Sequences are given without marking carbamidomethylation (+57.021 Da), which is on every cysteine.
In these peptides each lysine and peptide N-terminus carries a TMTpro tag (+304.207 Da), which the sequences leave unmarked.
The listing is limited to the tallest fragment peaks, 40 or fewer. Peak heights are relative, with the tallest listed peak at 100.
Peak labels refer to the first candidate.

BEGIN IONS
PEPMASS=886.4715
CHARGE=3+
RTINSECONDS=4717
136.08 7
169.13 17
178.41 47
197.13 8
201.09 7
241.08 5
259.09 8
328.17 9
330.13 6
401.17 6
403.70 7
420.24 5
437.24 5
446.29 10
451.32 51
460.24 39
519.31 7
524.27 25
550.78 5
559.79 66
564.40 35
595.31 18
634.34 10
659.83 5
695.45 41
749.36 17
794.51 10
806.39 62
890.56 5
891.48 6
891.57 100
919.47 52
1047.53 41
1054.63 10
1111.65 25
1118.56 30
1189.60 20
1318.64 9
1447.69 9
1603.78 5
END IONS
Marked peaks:
y1 +K: 451.32
y2 +I: 564.40
y3 +M: 695.45
y4 +V: 794.51
y5 +P: 891.57
y5(2+): 446.29
y6 +Y: 1054.63
y7 +G: 1111.65
b1 +D: 420.24
b2 +V: 519.31
b3 +D: 634.34
b4 +D: 749.36
b5 +G: 806.39
b6 +L: 919.47
b7 +Q: 1047.53
b8 +A: 1118.56
b9 +A: 1189.60
b10 +E: 1318.64
b11 +E: 1447.69
b13 +VG: 1603.78
a6: 891.48
int(PV-28): 169.13
int(PV): 197.13
int(AE): 201.09
int(EE-18): 241.08
int(EE): 259.09
int(PVM): 328.17
int(VDD): 330.13
int(DDGL): 401.17
Y immonium: 136.08
Possible sequences:
1. DVDDGLQAAEEVGYPVMIK - near certain, 99%
Modified residues: only the fixed ones
Molecular formula: C105[13C]14H191N23[15N]4O38S
Theoretical neutral mass: 2656.3915 Da
Share of listed intensity explained: 74%
Backbone bonds with an ion: 18 of 18
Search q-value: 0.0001
Protein's organism: Homo sapiens
Neutral mass: 2656.393 Da

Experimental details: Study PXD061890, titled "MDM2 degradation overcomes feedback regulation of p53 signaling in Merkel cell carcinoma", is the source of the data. The biological source of the sample is Homo sapiens. The protein sample was treated with trypsin for digestion. MS2 spectra: HCD, acquired on Orbitrap Fusion Lumos.